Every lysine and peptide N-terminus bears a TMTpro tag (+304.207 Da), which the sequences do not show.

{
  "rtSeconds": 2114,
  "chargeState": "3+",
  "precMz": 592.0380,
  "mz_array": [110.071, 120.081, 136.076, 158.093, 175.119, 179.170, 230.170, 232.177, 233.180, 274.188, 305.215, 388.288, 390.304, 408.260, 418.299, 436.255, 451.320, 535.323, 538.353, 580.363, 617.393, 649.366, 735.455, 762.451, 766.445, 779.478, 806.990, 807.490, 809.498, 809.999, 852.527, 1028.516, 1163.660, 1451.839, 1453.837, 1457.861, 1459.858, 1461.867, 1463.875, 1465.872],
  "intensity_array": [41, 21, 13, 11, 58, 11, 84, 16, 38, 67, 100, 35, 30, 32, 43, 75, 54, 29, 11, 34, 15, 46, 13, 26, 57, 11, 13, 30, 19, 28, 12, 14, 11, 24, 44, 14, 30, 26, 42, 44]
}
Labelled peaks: 451.32 is y1, 580.36 is y2, 436.26 is b1, 535.32 is b2, 649.37 is b3, 762.45 is b4, 408.26 is a1, 305.22 is tag ion
Best hit: MVNLKEK (confidence 0.99)
Backbone bonds with an ion: 6 of 6
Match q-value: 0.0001
Neutral mass: 1773.092 Da
Order not fixed by the main ion series: none

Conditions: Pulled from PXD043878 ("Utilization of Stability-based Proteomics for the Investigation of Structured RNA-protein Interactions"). Organism: Homo sapiens. Conditions of this sample: strain: LNCaP; material: nuclear lysate. Protein cleavage by trypsin. Fragmentation: HCD; instrument: Orbitrap Exploris 480.